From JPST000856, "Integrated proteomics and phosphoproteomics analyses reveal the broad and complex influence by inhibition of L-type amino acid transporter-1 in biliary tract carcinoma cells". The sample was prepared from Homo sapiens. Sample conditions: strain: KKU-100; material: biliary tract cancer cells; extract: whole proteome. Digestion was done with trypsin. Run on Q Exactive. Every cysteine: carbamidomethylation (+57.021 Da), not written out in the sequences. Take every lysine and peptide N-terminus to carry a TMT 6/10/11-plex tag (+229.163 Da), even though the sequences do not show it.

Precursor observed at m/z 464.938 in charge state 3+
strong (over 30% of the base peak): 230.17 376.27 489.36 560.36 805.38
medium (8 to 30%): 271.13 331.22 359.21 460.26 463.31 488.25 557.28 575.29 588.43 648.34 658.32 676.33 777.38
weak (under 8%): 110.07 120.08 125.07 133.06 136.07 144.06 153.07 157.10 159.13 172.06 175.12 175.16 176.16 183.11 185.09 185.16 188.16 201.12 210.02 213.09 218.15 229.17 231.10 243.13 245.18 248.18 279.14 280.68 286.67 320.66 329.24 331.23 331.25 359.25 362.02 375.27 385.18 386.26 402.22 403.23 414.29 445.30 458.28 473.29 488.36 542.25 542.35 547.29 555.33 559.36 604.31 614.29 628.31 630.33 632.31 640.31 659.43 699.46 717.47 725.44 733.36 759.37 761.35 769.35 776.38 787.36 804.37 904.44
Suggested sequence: EESTEVLK
Confidence in the match: confident
Other candidates: n/a
Modifications: only the fixed ones
Formula: C55[13C]8H107N11[15N]2O21
Calculated mass: 1391.7914 Da
Matched intensity: 68%
Cleavages seen: 7 of 7
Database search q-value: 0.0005
Organism: Homo sapiens
Precursor neutral mass: 1391.792 Da
Ions assigned:
376.27	y1
489.36	y2
230.17	tag ion
805.38	b5
488.25	b2
359.21	b1
676.33	b4
658.32	b4-H2O
575.29	b3
777.38	a5
648.34	a4
588.43	y3
557.28	b3-H2O
331.22	a1
460.26	a2
547.29	a3
787.36	b5-H2O
359.25	y1-NH3
904.44	b6
231.10	internal TE
717.47	y4
245.18	y2^2+
699.46	y4-H2O
213.09	internal TE-H2O